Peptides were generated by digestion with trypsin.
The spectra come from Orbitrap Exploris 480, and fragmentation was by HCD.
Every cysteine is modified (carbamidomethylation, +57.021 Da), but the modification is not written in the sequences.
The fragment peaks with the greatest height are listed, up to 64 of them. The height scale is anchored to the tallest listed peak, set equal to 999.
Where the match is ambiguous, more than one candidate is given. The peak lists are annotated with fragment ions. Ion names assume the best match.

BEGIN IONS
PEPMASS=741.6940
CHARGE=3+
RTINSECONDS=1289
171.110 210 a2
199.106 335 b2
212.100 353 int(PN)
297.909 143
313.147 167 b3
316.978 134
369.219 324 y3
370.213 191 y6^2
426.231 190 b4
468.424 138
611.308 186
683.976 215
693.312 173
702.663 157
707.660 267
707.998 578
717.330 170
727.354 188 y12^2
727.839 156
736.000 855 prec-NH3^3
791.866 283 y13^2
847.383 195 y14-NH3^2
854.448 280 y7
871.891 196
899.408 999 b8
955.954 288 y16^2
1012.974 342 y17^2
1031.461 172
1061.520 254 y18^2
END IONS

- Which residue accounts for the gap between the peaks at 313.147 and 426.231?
  Gap of 113.084 observed, consistent with residue mass 113.084 for leucine or isoleucine (L/I).

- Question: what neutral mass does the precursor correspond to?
  Using (m/z − 1.00728) × 3, the mass is 2222.060 Da.

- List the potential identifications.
  TPNLSQEEQQDVDKNQPPR
Confidence: 99%
Lower-ranked matches: nothing close

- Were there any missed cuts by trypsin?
  1 left uncut: after K14.

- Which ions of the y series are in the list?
  y3, y6, y7, y12, y13, y16, y17 and y18.

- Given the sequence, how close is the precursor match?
  The expected m/z is 741.6927, making the error +1.7 ppm.